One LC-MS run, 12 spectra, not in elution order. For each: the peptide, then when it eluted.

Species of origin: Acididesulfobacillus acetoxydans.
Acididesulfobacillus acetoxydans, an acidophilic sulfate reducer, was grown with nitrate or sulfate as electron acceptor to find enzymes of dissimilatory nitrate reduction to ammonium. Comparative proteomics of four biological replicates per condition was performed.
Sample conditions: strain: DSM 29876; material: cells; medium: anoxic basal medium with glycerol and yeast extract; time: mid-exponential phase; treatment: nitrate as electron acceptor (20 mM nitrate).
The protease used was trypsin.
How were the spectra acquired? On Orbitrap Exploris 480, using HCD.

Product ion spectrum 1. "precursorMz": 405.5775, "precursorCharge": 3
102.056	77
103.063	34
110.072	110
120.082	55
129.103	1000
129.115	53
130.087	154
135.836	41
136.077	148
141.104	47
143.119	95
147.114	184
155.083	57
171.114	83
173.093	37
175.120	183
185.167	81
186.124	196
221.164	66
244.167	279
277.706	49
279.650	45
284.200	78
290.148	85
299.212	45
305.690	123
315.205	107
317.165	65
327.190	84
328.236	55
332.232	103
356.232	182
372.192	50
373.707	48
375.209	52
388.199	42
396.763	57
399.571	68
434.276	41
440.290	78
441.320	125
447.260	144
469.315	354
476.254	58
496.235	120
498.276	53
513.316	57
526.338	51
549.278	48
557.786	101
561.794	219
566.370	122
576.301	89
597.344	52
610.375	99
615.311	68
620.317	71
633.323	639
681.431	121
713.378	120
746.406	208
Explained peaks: 129.103 y1-H2O; 633.323 y6; 469.315 b5; 746.406 y7; 186.124 b2; 147.114 y1; 356.232 b4; 130.087 y1-NH3; 447.260 y4; 441.320 a5; 315.205 y3-NH3; 332.232 y3; 576.301 y5; 284.200 GII internal; 102.056 imm. E; 399.571 precursor-H2O(3+); 615.311 y6-H2O; 317.165 y6(2+); 328.236 a4; 373.707 y7(2+); 299.212 KGI internal; 279.650 y5-H2O(2+)
Putative peptide: GKGIILGEDGKK (near certain, 99%)
Eluted at 7.4 min

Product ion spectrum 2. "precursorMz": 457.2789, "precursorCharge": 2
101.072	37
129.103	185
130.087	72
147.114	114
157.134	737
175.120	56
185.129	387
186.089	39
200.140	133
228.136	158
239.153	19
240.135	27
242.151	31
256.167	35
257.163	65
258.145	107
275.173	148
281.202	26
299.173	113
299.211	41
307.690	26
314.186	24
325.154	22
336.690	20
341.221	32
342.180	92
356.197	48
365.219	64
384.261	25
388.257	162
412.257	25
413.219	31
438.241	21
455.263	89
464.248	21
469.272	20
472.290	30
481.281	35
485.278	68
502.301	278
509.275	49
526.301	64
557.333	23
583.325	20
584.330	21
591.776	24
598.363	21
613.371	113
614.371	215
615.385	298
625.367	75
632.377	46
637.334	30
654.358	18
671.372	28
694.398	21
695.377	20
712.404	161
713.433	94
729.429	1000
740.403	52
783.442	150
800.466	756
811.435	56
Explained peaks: 729.429 y6; 800.466 y7; 157.134 a2; 185.129 b2; 615.385 y5; 502.301 y4; 129.103 y1-H2O; 388.257 y3; 712.404 y6-NH3; 228.136 NL internal; 783.442 y7-NH3; 275.173 y2; 200.140 NL-CO internal; 147.114 y1; 299.173 b3; 258.145 y2-NH3; 342.180 NLN internal; 455.263 NLNL internal; 130.087 y1-NH3; 485.278 y4-NH3; 257.163 y2-H2O; 365.219 y6(2+); 526.301 b5; 509.275 b5-NH3; 356.197 NLQ internal; 186.089 AN internal; 101.072 imm. Q; 341.221 LNL internal; 413.219 ANLN internal; 242.151 LQ internal; 384.261 a4; 412.257 b4; 598.363 y5-NH3
Putative peptide: LANLNLQK (near certain, 99%)
Eluted at 14.4 min

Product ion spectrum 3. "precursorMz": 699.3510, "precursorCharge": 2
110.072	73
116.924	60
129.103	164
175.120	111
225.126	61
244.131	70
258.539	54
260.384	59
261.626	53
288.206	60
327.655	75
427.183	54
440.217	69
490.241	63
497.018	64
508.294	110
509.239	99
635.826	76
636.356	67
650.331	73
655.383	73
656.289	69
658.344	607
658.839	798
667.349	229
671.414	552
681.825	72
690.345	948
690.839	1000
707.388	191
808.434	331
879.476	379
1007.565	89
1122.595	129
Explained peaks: 690.839 precursor-NH3(2+); 690.345 precursor-H2O(2+); 879.476 y8; 808.434 y7; 667.349 precursor-CH4SO(2+); 707.388 y6; 1122.595 y10; 175.120 y1; 508.294 y4; 1007.565 y9; 244.131 DK internal; 636.356 y5; 288.206 y2
Putative peptide: QM(ox)DKATAQGYLR (near certain, 99%)
Eluted at 9.5 min

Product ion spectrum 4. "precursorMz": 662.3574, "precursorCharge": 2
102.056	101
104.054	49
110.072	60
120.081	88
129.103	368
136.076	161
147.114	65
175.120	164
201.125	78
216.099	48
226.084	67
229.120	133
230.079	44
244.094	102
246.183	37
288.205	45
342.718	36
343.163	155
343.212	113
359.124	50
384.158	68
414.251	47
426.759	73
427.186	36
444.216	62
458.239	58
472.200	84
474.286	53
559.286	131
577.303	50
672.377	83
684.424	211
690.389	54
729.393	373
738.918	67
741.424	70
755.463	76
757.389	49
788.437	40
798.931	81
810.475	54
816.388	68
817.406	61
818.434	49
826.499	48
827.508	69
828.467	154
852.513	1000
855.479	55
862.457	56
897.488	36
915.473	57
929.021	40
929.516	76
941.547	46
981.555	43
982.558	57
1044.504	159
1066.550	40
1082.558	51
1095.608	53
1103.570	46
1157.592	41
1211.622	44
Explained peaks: 852.513 y7; 684.424 y5; 175.120 y1; 343.163 b3; 229.120 b2; 102.056 imm. E; 472.200 b4; 201.125 a2; 755.463 y6; 426.759 y7(2+); 444.216 a4; 474.286 y3; 1095.608 y9; 359.124 DNE internal; 288.205 y2; 981.555 y8; 342.718 y5(2+)
Putative peptide: LDNEPAPLWIR (near certain, 99%)
Eluted at 29.1 min

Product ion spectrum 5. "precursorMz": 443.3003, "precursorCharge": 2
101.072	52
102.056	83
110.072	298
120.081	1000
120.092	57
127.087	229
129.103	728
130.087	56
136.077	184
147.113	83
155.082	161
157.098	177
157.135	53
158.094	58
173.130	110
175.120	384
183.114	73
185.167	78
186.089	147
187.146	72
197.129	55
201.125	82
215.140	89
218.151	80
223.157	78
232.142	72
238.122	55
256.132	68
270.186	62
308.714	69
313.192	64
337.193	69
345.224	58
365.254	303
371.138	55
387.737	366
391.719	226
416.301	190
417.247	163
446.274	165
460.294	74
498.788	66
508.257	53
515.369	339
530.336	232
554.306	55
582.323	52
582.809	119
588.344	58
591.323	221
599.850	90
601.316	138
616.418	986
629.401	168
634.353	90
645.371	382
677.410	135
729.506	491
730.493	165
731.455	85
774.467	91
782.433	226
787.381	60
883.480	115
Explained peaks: 616.418 y5; 129.103 a2; 729.506 y6; 175.120 y1; 515.369 y4; 365.254 y6(2+); 416.301 y3; 157.098 b2; 308.714 y5(2+); 270.186 b3; 158.094 y1-NH3
Putative peptide: GVITVLKR (near certain, 99%)
Further peaks fit a co-eluting peptide: FGQLTHGQATIR (3+), giving 460.294 y4; 645.371 y6; 782.433 y7; 883.480 y8
Eluted at 12.4 min

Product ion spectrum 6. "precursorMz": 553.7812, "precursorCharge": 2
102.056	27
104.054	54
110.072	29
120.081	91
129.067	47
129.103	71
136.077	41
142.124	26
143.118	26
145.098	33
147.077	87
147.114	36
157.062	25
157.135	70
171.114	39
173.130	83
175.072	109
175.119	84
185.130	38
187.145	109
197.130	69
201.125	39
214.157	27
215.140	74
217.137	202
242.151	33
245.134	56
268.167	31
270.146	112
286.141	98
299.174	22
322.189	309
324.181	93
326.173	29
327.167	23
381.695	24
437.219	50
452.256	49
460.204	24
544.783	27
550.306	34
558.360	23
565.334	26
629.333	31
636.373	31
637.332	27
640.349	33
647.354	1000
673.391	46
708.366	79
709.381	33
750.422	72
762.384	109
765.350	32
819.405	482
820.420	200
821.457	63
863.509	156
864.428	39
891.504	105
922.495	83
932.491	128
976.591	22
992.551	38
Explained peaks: 647.354 y5; 819.405 y7; 322.189 y2; 932.491 y8; 270.146 b3-H2O; 175.072 b2; 762.384 y6; 286.141 LGD internal; 324.181 y5(2+); 120.081 imm. F; 147.077 a2; 175.119 y1; 173.130 SL-CO internal; 437.219 y3; 171.114 LG internal; 201.125 SL internal; 550.306 y4; 326.173 DPL internal; 143.118 LG-CO internal; 157.062 b2-H2O; 460.204 b5; 381.695 y6(2+); 327.167 b4-H2O
Putative peptide: SSLGDPLDFR (near certain, 99%)
Further peaks fit a co-eluting peptide: MILNALYAAK (2+), giving 147.114 y1; 245.134 b2; 452.256 y4; 565.334 y5; 636.373 y6; 750.422 y7; 863.509 y8; 976.591 y9
Eluted at 27.8 min

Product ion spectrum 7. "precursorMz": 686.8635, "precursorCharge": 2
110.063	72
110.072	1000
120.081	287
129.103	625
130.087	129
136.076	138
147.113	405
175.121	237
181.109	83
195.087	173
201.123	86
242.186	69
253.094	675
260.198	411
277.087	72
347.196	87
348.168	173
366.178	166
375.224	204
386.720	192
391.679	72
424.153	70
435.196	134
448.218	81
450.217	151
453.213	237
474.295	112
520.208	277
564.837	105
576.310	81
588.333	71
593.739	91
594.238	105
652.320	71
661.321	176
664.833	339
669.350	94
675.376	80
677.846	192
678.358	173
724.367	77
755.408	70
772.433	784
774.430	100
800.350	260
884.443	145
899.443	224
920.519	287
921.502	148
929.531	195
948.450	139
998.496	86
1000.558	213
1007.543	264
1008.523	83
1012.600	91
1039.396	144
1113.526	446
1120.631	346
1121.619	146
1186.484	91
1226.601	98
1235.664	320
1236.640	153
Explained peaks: 110.072 imm. H; 253.094 b2; 129.103 y1-H2O; 1113.526 b10; 260.198 y2; 147.113 y1; 1120.631 y10; 1235.664 y11; 920.519 y8; 1007.543 y9; 800.350 b7; 453.213 b4; 375.224 y3; 661.321 PSYVVD internal; 348.168 b3-H2O; 678.358 precursor-NH3(2+); 366.178 b3; 450.217 b8(2+); 136.076 imm. Y; 435.196 b4-H2O; 130.087 y1-NH3; 474.295 y4; 1226.601 b11; 998.496 b9; 201.123 LS internal; 391.679 b7-H2O(2+); 242.186 y2-H2O
Putative peptide: HDLSPSYVVDIK (near certain, 99%)
Eluted at 21.9 min

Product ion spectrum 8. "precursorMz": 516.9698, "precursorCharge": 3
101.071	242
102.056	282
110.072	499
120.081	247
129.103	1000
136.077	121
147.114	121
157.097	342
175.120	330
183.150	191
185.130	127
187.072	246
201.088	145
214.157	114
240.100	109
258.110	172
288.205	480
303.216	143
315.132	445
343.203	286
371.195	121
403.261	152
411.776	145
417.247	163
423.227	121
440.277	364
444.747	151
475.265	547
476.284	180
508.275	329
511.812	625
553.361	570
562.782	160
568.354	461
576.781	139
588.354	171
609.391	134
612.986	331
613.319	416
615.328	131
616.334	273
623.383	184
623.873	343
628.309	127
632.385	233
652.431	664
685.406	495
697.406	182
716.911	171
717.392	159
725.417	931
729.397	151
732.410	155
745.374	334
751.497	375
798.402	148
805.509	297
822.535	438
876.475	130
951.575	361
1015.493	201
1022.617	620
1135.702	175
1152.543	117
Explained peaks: 129.103 a2; 725.417 y13(2+); 652.431 y5; 511.812 y9(2+); 1022.617 y9; 553.361 y4; 110.072 imm. H; 568.354 y10(2+); 315.132 GEQ internal; 822.535 y7; 751.497 y6; 440.277 y3; 951.575 y8; 623.873 y11-NH3(2+); 157.097 b2; 805.509 y7-NH3; 102.056 imm. E; 187.072 GE internal; 101.071 imm. Q; 632.385 y11(2+); 623.383 y11-H2O(2+); 1135.702 y10; 258.110 EQ internal; 716.911 y13-NH3(2+); 403.261 y7-NH3(2+); 798.402 b8; 201.088 AE internal; 411.776 y7(2+); 303.216 y2; 615.328 b12-NH3(2+); 185.130 IA internal; 371.195 EQI internal; 147.114 y1; 240.100 EQ-H2O internal
Putative peptide: VGEQIAEAVVLHRK (near certain, 99%)
Eluted at 18.9 min

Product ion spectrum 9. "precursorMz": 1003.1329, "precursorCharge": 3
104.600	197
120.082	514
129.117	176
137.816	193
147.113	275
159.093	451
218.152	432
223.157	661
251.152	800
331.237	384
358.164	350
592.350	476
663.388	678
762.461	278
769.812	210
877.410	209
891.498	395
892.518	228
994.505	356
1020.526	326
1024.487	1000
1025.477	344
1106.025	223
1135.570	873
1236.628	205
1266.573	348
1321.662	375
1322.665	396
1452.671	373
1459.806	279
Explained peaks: 1024.487 b9; 1135.570 y10; 251.152 b2; 663.388 y6; 223.157 a2; 120.082 imm. F; 592.350 y5; 159.093 imm. W; 218.152 y2; 1322.665 y11 isotope; 891.498 y8; 331.237 y3; 1321.662 y11; 1452.671 b13; 358.164 LDE internal; 1020.526 y9; 762.461 y7; 147.113 y1; 877.410 b8
Putative peptide: HIPLDEDGFLEDASM(ox)WDEEVANFLAK (near certain, 99%)
Eluted at 54.8 min

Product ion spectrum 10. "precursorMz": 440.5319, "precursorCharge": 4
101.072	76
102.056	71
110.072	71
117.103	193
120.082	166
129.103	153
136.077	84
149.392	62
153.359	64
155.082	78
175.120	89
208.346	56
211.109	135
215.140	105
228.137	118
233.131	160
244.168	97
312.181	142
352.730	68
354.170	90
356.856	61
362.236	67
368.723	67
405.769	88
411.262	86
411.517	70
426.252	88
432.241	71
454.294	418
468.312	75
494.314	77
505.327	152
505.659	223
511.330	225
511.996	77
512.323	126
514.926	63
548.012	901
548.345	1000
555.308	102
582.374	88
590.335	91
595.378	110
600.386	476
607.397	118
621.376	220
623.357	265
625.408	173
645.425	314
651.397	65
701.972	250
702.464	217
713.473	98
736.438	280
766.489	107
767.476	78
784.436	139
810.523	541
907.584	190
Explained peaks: 810.523 y7; 600.386 y5; 454.294 y8(2+); 645.425 y11(2+); 701.972 y12(2+); 511.330 y13(3+); 907.584 y8; 129.103 y1-H2O; 211.109 b2-NH3; 512.323 EIIR internal; 228.137 b2; 766.489 y13(2+); 713.473 y6; 244.168 y2; 582.374 y5-H2O; 405.769 y7(2+); 101.072 imm. Q; 468.312 y12(3+); 102.056 imm. E
Putative peptide: VQEIIRIPPITRVPK (near certain, 99%)
Eluted at 24.0 min

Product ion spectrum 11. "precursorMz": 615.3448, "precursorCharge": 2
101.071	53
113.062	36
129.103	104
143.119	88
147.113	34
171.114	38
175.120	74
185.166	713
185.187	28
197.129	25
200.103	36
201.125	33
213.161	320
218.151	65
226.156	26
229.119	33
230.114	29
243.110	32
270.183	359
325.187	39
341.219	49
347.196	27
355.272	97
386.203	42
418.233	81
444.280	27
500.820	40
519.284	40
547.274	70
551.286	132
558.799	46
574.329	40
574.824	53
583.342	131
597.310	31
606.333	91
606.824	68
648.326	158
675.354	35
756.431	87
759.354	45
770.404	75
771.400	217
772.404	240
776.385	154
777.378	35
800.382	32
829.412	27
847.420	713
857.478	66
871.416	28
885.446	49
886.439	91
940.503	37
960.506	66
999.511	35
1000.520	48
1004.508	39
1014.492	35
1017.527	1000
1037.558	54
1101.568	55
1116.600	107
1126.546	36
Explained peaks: 1017.527 y10; 185.166 a2; 847.420 y8; 270.183 b3; 213.161 b2; 648.326 y6; 776.385 y7; 1116.600 y11; 129.103 y1-H2O; 606.333 precursor-H2O(2+); 143.119 GI-CO internal; 418.233 y4; 547.274 y5; 606.824 precursor-NH3(2+); 960.506 y9; 218.151 y2; 101.071 imm. Q; 341.219 VGIA internal; 558.799 y11(2+); 759.354 y7-NH3; 171.114 GI internal; 200.103 AQ internal; 999.511 y10-H2O; 147.113 y1; 201.125 y2-NH3; 230.114 QT internal; 347.196 y3; 829.412 y8-H2O
Putative peptide: IVGIAQTEAEAK (near certain, 99%)
Eluted at 15.3 min

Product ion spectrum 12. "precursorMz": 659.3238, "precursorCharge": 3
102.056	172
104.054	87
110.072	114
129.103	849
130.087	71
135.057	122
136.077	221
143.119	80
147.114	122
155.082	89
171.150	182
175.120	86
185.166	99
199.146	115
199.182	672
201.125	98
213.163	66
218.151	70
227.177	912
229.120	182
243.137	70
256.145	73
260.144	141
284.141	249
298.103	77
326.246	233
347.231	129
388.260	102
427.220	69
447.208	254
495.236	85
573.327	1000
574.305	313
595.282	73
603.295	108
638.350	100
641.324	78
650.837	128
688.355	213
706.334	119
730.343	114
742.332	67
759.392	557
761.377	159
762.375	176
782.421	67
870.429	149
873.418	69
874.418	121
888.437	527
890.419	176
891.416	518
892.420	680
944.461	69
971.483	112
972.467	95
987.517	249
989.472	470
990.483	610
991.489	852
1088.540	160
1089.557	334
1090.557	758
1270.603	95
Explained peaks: 573.327 y5; 129.103 y1-H2O; 759.392 y7; 888.437 y8; 989.472 b8; 447.208 PWY internal; 987.517 y9; 136.077 imm. Y; 688.355 y6; 102.056 imm. E; 1088.540 b9; 870.429 y8-H2O; 260.144 b2; 347.231 y3; 147.114 y1; 706.334 b5; 104.054 imm. M; 495.236 b8(2+); 130.087 y1-NH3; 427.220 PETV internal; 742.332 b13-NH3(2+)
Putative peptide: MKPWYPGEVEADPETVK (near certain, 99%)
Further peaks fit a co-eluting peptide: LLVVEEEDGLAK (2+), giving 218.151 y2; 227.177 b2; 326.246 b3; 388.260 y4; 761.377 y7; 890.419 y8
Eluted at 23.9 min